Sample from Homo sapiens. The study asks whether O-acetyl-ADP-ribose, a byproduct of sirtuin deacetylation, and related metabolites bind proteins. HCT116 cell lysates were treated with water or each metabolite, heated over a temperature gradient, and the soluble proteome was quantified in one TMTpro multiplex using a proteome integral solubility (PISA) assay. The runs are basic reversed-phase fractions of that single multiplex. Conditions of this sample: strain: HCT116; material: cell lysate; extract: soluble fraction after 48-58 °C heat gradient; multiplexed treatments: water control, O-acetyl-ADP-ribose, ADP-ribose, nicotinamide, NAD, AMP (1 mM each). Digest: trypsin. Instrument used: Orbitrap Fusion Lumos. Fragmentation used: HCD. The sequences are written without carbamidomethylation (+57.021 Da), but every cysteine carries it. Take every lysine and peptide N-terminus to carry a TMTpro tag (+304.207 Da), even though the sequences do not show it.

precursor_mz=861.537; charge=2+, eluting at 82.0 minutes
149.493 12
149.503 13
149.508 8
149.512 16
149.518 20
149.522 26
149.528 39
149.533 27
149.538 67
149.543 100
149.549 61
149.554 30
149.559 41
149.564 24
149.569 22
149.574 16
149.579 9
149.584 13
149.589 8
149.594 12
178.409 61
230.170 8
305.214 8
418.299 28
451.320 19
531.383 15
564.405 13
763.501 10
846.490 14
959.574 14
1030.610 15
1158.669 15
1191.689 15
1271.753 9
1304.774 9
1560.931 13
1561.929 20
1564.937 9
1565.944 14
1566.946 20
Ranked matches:
* LIGEELAQLK	99%
Modifications: only the fixed ones; Molecular formula: C66[13C]14H138N14[15N]4O22; Calculated monoisotopic mass: 1721.0584 Da; Share of listed intensity explained: 21%; Backbone bonds with an ion: 7 of 9; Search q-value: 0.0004; Source protein: Ataxin-3 (ATXN3, P54252); Protein positions: 191-200; Neutral mass: 1721.059 Da; Stretches of unproven order: G3-E5
Ion assignments: {"tag ion": 305.214, "b1": 418.299, "y1": 451.320, "b2": 531.383, "y2": 564.405, "y4": 763.501, "b5": 846.490, "b6": 959.574, "b7": 1030.610, "b8": 1158.669, "y8": 1191.689, "b9": 1271.753, "y9": 1304.774}